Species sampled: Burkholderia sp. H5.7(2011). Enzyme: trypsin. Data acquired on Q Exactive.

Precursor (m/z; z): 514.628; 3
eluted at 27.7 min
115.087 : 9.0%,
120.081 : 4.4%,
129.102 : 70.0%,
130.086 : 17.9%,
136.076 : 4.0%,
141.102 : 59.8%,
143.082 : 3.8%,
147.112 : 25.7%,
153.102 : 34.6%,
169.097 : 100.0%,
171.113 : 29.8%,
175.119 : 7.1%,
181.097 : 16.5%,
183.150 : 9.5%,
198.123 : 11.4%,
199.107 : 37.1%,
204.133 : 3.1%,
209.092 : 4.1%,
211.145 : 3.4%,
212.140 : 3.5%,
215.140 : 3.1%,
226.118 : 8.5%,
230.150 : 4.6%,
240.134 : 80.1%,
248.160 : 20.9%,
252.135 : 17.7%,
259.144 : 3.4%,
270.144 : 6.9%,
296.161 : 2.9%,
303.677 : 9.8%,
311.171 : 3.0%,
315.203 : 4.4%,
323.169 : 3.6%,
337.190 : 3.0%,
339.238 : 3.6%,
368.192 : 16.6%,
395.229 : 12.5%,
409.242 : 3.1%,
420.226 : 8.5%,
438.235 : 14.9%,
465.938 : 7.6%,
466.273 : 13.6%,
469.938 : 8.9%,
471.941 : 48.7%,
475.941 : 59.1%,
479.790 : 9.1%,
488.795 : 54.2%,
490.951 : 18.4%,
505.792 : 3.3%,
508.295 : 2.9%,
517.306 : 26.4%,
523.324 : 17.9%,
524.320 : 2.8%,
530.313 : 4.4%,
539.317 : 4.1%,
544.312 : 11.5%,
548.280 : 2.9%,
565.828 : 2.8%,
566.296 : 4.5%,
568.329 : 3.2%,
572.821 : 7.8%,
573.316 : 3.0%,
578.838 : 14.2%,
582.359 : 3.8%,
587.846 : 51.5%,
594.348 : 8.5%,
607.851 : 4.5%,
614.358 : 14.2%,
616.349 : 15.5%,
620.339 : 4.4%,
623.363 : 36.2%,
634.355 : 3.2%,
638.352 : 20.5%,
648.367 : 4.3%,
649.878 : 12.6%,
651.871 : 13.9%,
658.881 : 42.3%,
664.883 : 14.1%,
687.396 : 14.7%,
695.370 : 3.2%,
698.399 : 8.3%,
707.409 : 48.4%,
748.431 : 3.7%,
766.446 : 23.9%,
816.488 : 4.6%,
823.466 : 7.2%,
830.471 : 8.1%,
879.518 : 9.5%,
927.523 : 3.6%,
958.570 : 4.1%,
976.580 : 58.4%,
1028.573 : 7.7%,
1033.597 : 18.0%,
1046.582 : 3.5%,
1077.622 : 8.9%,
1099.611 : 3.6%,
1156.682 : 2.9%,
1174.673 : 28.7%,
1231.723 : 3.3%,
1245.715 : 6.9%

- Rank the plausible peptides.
  1. [Carbamidomethyl]-APAAPTPLKDKFTK, 0.85

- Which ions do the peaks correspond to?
  int AA-CO at 115.087 | F immonium at 120.081 | y1-H2O at 129.102 | y1-NH3 at 130.086 | int PA-CO at 141.102 | int AA at 143.082 | y1 at 147.112 | int PA at 169.097 | int PT-CO at 171.113 | int PT-H2O at 181.097 | int PL-CO at 183.150 | a2 at 198.123 | int PT at 199.107 | int PL at 211.145 | b2 at 226.118 | y2-H2O at 230.150 | int PAA at 240.134 | y2 at 248.160 | int APT-H2O at 252.135 | int APT at 270.144 | int PTP at 296.161 | int PAAP at 337.190 | int PLK at 339.238 | b4 at 368.192 | y3 at 395.229 | int PTPL at 409.242 | int PAAPT at 438.235 | y13 3+ at 471.941 | y8-H2O 2+ at 479.790 | y8 2+ at 488.795 | y4 at 523.324 | y9-H2O 2+ at 530.313 | y9 2+ at 539.317 | b6-H2O at 548.280 | b6 at 566.296 | y10-H2O 2+ at 578.838 | int PLKDK at 582.359 | y10 2+ at 587.846 | y11-H2O 2+ at 614.358 | y5-H2O at 620.339 | y11 2+ at 623.363 | y5 at 638.352 | y12-H2O 2+ at 649.878 | y12 2+ at 658.881 | y13 2+ at 707.409 | y6-H2O at 748.431 | y6 at 766.446 | y7 at 879.518 | y8-H2O at 958.570 | y8 at 976.580 | y9 at 1077.622 | y10-H2O at 1156.682 | y10 at 1174.673 | y11 at 1245.715